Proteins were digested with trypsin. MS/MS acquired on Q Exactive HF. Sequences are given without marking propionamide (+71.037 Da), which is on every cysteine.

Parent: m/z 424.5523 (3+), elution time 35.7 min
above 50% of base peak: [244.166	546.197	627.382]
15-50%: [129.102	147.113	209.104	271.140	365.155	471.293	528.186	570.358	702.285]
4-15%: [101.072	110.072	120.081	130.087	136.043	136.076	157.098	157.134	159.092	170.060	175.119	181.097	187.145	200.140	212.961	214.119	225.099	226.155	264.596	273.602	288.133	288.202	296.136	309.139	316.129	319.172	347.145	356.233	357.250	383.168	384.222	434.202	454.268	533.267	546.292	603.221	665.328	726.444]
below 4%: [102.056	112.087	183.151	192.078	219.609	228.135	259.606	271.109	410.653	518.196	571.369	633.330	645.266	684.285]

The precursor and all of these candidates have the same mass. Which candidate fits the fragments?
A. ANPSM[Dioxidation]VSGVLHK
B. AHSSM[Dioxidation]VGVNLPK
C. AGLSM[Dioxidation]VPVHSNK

Candidate B. Count of matched b and y ions: 1 for A, 14 for B and 1 for C.

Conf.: probable, 90%
Explained peaks: 244.166 is y2 | 546.197 is b5 | 627.382 is y6 | 129.102 is y1-H2O | 209.104 is b2 | 271.140 is internal GVN | 471.293 is y4 | 528.186 is b5-H2O | 702.285 is b7 | 147.113 is y1 | 365.155 is b4-H2O | 570.358 is y5 | 296.136 is b3 | 226.155 is y2-H2O | 357.250 is y3 | 157.098 is internal VG | 110.072 is H immonium | 383.168 is b4 | 130.087 is y1-NH3 | 200.140 is internal NL-CO | 214.119 is internal VN | 726.444 is y7 | 273.602 is b5 2+ | 225.099 is internal HS | 454.268 is y4-NH3 | 384.222 is internal GVNL | 264.596 is b5-H2O 2+ | 645.266 is b6 | 228.135 is internal NL